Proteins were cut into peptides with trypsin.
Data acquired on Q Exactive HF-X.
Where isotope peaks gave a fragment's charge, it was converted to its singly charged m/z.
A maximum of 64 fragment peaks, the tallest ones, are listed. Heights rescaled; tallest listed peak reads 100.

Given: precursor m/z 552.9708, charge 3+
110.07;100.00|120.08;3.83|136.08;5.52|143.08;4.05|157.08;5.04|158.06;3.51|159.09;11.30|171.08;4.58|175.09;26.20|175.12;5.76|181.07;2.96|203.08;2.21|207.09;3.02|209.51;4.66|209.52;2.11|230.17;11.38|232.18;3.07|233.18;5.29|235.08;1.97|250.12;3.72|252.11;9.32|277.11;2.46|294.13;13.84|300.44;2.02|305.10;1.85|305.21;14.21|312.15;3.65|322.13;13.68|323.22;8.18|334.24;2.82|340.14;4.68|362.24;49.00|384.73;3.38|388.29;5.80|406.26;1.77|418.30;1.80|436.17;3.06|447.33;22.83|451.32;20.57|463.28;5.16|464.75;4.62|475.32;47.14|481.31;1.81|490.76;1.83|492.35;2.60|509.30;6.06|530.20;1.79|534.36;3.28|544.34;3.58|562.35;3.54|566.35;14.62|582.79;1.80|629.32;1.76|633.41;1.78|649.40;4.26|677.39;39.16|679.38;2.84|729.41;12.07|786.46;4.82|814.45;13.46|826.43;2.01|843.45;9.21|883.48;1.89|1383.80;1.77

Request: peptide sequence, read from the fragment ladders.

Precursor m/z 552.9708 at 3+ works out to 1655.891 Da neutral mass.

y ladder (C-terminus first), start = water + proton (19.018):
y1 451.32: +432.30 = K(+304.21)
y2 566.35: +115.03 = D
y3 729.41: +163.06 = Y
y4 843.45: +114.04 = N
Interval from the last y ion to the full peptide (MH+): 813.45 = a gap, not read here

The b series goes from the N-terminus, and its starting value is a proton (1.007):
b1 362.24: +361.23 = G with the terminal +304.21
b2 475.32: +113.08 = L/I
b? 677.39: +202.07 = a gap that may be A + M, or C + V, or D + S (this step gives no order)
b? 814.45: +137.06 = H

What the steps support is (tmtpro)-GL{202.07}HNYDK(tmtpro); they leave the rest open. Read L as L or I.

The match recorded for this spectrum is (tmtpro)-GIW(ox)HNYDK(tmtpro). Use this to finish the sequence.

- W(ox): calculated 202.074, observed 202.07
Whole peptide: calculated 1655.892 Da, measured 1655.891.

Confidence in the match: highly likely, 90%
Ions assigned:
451.32  y1 +K(tmtpro)
566.35  y2 +D
729.41  y3 +Y
843.45  y4 +N
490.76  y5++ +H
362.24  b1 +(tmtpro)-G
475.32  b2 +I
677.39  b3 +W(ox)
814.45  b4 +H
464.75  b5++ +N
826.43  y4-NH3
582.79  y6-H2O++
334.24  a1
447.33  a2
649.40  a3
786.46  a4
252.11  internal HN
312.15  internal W(ox)H-CO
340.14  internal W(ox)H
530.20  internal HNYD
110.07  immonium H
136.08  immonium Y
159.09  immonium W
305.21  intact tag